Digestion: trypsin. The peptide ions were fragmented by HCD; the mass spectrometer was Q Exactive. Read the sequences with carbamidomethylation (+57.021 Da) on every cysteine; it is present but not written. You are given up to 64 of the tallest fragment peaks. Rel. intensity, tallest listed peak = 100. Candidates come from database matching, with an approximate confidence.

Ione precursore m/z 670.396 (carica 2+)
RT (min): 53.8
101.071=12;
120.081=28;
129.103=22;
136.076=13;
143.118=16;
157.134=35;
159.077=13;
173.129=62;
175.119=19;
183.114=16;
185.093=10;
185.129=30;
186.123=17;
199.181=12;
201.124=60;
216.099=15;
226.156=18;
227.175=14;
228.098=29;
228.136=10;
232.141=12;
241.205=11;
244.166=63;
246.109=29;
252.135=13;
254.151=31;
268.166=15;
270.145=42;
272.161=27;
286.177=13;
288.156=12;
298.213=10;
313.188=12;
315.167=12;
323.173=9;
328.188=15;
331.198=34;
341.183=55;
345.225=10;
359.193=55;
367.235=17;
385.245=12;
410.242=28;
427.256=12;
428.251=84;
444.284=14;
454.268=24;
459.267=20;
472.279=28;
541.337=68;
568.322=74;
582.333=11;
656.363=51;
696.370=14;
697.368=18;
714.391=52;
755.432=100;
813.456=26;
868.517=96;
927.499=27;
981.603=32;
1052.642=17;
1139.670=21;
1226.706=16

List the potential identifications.
1. ISSALLVDLPSPK 99%

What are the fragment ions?
244.166 y2+; 331.198 y3+; 428.251 y4+; 541.337 y5+; 656.363 y6+; 755.432 y7+; 868.517 y8+; 981.603 y9+; 1052.642 y10+; 1139.670 y11+; 1226.706 y12+; 201.124 b2+; 288.156 b3+; 359.193 b4+; 472.279 b5+; 129.103 y1-H2O+; 226.156 y2-H2O+; 313.188 y3-H2O+; 410.242 y4-H2O+; 183.114 b2-H2O+; 270.145 b3-H2O+; 341.183 b4-H2O+; 454.268 b5-H2O+; 173.129 a2+; 444.284 a5+; 157.134 int. AL-CO; 159.077 int. SA; 185.093 int. PS; 185.129 int. AL; 199.181 int. LL-CO; 227.175 int. LL; 228.098 int. SSA-H2O; 246.109 int. SSA; 254.151 int. SAL-H2O; 272.161 int. SAL; 298.213 int. ALL; 328.188 int. LVD; 385.245 int. SALL